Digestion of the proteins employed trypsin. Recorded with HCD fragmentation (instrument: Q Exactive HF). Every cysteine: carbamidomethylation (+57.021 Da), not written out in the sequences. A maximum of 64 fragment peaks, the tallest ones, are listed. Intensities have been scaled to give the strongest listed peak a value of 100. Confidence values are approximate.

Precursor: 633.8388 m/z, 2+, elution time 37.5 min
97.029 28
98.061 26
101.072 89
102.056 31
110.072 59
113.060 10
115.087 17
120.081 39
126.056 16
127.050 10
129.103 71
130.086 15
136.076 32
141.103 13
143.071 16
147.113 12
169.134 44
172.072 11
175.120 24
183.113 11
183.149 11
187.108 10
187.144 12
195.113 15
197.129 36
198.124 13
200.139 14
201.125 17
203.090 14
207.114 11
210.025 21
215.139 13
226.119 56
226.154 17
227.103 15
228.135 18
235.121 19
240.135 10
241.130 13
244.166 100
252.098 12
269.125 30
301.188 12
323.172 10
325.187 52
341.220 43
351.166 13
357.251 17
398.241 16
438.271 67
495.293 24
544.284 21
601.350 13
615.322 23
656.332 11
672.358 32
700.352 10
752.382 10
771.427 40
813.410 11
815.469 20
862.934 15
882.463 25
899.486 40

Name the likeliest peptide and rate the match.
GNPVQVEGELPK [99%]

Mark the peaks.
imm. Q 101.07, imm. E 102.06, y1-H2O 129.10, y1-NH3 130.09, y1 147.11, b2 172.07, y2-H2O 226.15, a3 241.13, y2 244.17, b3-NH3 252.10, b3 269.13, int(PVQ) 325.19, b4-NH3 351.17, y3 357.25, y6 672.36, y7 771.43, y8-NH3 882.46, y8 899.49

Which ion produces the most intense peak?
The identity of the m/z 244.166 peak is y2: the last 2 residues (PK), charge 1+.

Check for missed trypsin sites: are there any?
No site was missed.

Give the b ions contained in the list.
b2 and b3.

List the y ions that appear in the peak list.
y1, y2, y3, y6, y7 and y8.